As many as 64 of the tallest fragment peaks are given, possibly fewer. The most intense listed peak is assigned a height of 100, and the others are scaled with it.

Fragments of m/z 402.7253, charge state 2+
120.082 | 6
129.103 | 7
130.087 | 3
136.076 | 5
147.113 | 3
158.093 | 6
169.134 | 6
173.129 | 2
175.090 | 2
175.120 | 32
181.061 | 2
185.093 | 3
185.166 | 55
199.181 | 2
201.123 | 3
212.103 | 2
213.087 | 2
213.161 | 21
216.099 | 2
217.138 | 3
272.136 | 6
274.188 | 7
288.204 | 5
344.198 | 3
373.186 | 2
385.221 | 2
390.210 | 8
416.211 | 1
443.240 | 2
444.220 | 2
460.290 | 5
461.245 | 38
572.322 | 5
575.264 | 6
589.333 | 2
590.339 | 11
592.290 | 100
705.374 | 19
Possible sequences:
* VLMATNR | low
* VIMATNR | low
Observed mass: 803.436 Da
Fragment assignments for the first candidate:
120.082 | 6 [?]
129.103 | 7 [?]
130.087 | 3 [?]
136.076 | 5 [?]
147.113 | 3 [?]
158.093 | 6 [y_1-NH3+]
169.134 | 6 [?]
173.129 | 2 [?]
175.090 | 2 [?]
175.120 | 32 [y_1+]
181.061 | 2 [?]
185.093 | 3 [?]
185.166 | 55 [a_2+]
199.181 | 2 [?]
201.123 | 3 [?]
212.103 | 2 [?]
213.087 | 2 [?]
213.161 | 21 [b_2+]
216.099 | 2 [int. TN]
217.138 | 3 [?]
272.136 | 6 [y_2-NH3+]
274.188 | 7 [?]
288.204 | 5 [?]
344.198 | 3 [b_3+]
373.186 | 2 [y_3-NH3+]
385.221 | 2 [?]
390.210 | 8 [y_3+]
416.211 | 1 [?]
443.240 | 2 [y_4-H2O+]
444.220 | 2 [y_4-NH3+]
460.290 | 5 [?]
461.245 | 38 [y_4+]
572.322 | 5 [?]
575.264 | 6 [y_5-NH3+]
589.333 | 2 [?]
590.339 | 11 [?]
592.290 | 100 [y_5+]
705.374 | 19 [y_6+]

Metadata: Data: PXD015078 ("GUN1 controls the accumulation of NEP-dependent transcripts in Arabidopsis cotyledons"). The sample material stems from Arabidopsis thaliana. Sample conditions: strain: Col-0; genotype: wild type; material: seedlings (cotyledons); treatment: lincomycin; time: 6 days after sowing; extract: soluble protein fraction. Digestion was done with trypsin. Measured on Q Exactive.